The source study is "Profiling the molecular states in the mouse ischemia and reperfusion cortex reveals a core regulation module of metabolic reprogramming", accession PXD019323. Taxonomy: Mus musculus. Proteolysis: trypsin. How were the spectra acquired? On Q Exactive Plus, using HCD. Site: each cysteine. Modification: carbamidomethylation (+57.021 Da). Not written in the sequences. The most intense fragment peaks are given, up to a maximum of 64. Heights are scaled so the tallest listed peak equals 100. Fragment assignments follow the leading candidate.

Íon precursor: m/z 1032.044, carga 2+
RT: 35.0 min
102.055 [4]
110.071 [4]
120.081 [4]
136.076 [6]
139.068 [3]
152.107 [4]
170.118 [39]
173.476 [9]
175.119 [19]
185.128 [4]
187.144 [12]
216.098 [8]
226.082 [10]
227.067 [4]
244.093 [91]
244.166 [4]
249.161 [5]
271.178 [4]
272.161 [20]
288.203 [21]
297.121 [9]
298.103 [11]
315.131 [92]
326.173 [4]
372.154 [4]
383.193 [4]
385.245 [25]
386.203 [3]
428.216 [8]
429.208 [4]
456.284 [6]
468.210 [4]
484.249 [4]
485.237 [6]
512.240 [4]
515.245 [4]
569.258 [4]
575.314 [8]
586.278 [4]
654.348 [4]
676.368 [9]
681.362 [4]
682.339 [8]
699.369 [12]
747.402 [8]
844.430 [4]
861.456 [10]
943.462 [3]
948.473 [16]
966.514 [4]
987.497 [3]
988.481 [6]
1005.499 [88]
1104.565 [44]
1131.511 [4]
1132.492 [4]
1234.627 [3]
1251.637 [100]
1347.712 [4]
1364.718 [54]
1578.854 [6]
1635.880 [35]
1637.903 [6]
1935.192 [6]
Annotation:
- 175.119: y1
- 288.203: y2
- 575.314: y5
- 676.368: y6
- 747.402: y7
- 948.473: y9
- 1005.499: y10
- 1104.565: y11
- 1251.637: y12
- 1364.718: y13
- 1578.854: y14
- 1635.880: y15
- 244.093: b2
- 315.131: b3
- 428.216: b4
- 485.237: b5
- 699.369: b6
- 271.178: y2-17
- 987.497: y10-18
- 988.481: y10-17
- 966.514: y18-17^2
- 226.082: b2-18
- 227.067: b2-17
- 297.121: b3-18
- 298.103: b3-17
- 468.210: b5-17
- 681.362: b6-18
- 682.339: b6-17
- 216.098: a2
- 185.128: internal AI
- 244.166: internal GK(+86.04)-28
- 272.161: internal GK(+86.04)
- 385.245: internal IGK(+86.04)
- 456.284: internal AIGK(+86.04)
- 102.055: imm. E
- 120.081: imm. F
First choice: NEAIGK(+86.04)IFVGSNATGTELR
Estimated confidence: probable
Modified residues: hydroxyisobutyrylation on K6; Calculated monoisotopic mass: 2062.0695 Da; Intensity explained: 82%; Backbone bonds with an ion: 14 of 18; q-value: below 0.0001; Protein: Synaptotagmin-2 (Syt2, P46097); Organism: Mus musculus; Neutral mass: 2062.073 Da; Order not fixed by the main ion series: N1-E2, S11-N12, G15-E17